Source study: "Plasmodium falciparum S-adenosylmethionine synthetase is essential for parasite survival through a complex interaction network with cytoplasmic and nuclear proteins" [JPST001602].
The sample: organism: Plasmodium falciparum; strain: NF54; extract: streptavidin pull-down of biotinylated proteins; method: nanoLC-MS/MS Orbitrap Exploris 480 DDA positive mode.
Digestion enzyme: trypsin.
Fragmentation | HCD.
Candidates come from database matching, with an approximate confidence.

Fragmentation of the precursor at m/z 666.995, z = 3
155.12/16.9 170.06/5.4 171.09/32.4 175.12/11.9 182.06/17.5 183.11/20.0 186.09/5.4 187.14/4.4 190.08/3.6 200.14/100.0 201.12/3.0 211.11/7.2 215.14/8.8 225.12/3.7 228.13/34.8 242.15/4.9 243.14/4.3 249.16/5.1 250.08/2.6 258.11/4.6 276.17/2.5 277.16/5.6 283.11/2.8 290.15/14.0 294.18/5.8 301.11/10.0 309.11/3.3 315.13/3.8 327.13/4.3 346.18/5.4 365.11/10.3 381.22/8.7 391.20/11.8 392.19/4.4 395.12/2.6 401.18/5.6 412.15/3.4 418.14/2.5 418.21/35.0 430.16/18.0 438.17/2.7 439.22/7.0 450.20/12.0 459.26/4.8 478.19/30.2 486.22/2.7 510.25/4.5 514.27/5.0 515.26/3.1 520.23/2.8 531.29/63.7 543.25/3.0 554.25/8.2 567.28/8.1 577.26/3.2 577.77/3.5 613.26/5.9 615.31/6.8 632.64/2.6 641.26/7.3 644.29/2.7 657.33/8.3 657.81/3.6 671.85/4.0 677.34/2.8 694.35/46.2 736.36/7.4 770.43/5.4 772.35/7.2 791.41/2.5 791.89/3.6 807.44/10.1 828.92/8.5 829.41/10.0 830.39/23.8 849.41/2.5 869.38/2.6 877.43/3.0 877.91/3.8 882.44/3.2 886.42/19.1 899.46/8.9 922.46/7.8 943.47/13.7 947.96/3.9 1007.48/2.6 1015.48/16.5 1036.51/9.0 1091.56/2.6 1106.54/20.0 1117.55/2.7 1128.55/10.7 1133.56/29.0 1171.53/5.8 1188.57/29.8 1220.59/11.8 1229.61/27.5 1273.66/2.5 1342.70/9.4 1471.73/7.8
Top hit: NIDGQEITIDKDFESFK, probability 0.99
PTMs: none
Bond coverage: 12 of 16
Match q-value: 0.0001
Observed mass: 1997.963 Da
Fragment assignments: [(200.14, "a2"), (211.11, "b2-NH3"), (228.13, "b2"), (276.17, "y2-H2O"), (277.16, "y2-NH3"), (294.18, "y2"), (301.11, "int. DGQ"), (315.13, "int. GQE"), (381.22, "y3"), (430.16, "int. DGQE"), (510.25, "y4"), (615.31, "y10²⁺"), (657.33, "y5"), (671.85, "y11²⁺"), (736.36, "y12²⁺"), (772.35, "y6"), (791.89, "y13-NH3²⁺"), (828.92, "y14²⁺"), (829.41, "y14²⁺+i"), (877.43, "y15-H2O²⁺"), (877.91, "y15-NH3²⁺"), (882.44, "y7-H2O"), (886.42, "y15²⁺"), (1015.48, "y8"), (1128.55, "y9"), (1229.61, "y10"), (1342.70, "y11"), (1471.73, "y12")]
Another precursor seems to contribute: INYLYLDYEK, 2+, precursor 667.34. Ions: b3 391.20, y3 439.22, y4 554.25, y6 830.39, y8 1106.54, y9 1220.59